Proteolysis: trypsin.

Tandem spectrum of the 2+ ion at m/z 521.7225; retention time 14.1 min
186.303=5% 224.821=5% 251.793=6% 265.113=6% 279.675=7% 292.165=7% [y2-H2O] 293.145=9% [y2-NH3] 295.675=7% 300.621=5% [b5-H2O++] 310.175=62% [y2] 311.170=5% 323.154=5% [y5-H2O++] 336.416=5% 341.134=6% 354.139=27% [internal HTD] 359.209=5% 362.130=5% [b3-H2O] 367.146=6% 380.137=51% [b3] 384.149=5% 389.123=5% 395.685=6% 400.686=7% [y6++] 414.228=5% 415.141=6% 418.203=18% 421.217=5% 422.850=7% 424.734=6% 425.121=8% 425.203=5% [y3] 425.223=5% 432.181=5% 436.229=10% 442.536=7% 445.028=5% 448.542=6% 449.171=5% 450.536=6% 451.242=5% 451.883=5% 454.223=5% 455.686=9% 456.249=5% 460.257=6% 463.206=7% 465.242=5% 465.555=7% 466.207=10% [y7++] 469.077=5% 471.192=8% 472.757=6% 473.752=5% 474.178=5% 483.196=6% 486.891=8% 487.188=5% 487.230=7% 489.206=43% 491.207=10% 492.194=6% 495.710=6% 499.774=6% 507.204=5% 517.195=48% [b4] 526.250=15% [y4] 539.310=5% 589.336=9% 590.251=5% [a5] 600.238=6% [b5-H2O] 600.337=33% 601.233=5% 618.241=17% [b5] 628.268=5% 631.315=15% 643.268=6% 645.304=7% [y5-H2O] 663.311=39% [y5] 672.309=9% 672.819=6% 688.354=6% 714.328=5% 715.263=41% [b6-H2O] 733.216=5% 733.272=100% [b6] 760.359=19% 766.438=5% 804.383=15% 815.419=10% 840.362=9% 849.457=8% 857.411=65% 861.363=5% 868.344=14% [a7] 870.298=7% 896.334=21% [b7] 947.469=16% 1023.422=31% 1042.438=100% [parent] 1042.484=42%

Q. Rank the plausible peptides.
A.
1. [-17.0265]-QMHHTDYK, 99%